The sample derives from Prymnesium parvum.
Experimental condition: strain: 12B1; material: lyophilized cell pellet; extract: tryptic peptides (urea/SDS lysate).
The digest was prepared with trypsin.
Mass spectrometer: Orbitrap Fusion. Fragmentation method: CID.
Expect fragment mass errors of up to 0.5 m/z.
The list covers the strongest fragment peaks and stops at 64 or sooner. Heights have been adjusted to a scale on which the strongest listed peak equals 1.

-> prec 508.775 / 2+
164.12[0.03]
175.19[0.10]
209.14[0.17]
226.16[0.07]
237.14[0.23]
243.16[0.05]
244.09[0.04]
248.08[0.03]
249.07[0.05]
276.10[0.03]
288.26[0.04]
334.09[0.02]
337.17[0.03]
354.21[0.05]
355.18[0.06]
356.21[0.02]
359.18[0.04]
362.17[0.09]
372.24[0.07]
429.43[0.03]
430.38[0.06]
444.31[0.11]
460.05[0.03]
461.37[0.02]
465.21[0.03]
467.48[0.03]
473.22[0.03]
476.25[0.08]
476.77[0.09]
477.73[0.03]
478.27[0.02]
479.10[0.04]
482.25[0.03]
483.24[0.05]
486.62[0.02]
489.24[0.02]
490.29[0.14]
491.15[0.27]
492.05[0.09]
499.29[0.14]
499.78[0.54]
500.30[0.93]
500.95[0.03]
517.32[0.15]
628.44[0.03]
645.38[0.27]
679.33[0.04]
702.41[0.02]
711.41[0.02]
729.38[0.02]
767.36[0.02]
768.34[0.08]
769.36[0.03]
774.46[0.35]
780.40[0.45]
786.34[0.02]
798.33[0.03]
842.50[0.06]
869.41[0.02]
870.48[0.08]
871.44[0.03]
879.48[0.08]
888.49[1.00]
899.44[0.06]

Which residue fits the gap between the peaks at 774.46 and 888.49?
With a residue mass of 114.04, asparagine (N) matches the gap of 114.03.

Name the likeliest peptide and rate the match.
* KNEQSAALR (prob. 99%)

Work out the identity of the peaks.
{"y1": 175.19, "y2": 288.26, "y4": 430.38, "y5": 517.32, "y6": 645.38, "y7": 774.46, "y8": 888.49, "b2": 243.16, "b3": 372.24, "b7": 729.38, "b8": 842.50, "y6-NH3": 628.44, "y8-H2O": 870.48, "b2-NH3": 226.16, "b3-H2O": 354.21, "b3-NH3": 355.18, "b4-H2O": 482.25, "b4-NH3": 483.24, "b7-H2O": 711.41, "precursor-H2O++": 499.78}

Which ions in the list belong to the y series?
y1, y2, y4, y5, y6, y7 and y8.